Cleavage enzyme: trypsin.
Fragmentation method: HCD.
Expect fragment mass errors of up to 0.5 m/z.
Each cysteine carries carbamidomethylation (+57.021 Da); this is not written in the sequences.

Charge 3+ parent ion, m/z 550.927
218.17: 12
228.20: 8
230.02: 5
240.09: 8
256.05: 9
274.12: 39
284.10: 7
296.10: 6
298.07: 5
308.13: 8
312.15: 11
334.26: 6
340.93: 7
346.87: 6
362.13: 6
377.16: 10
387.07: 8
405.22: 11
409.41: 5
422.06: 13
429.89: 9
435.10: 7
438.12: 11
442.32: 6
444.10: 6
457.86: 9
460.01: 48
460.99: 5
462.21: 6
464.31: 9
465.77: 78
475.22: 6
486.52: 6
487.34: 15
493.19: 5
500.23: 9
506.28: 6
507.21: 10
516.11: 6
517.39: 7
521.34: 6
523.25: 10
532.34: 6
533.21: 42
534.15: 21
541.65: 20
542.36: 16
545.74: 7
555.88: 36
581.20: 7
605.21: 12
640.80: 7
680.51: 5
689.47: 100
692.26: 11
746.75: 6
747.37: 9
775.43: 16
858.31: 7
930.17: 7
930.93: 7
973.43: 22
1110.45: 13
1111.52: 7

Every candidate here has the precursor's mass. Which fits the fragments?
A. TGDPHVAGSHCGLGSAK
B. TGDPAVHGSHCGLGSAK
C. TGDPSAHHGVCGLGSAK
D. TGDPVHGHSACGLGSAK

The answer is TGDPAVHGSHCGLGSAK, option B. For the b and y ions, the match counts are 14 for A, 18 for B, 13 for C and 12 for D.

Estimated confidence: high
Peak labels:
218.17: y2
256.05: b3-H2O
274.12: b3
346.87: y7++
362.13: y4
442.32: b5
460.01: y14+++
475.22: y5
487.34: y10++
523.25: b6-H2O
532.34: y6
555.88: y11++
605.21: y12++
640.80: y13++
689.47: y14++
692.26: y7
775.43: y16++
973.43: y10
1110.45: y11
1111.52: y11 isotope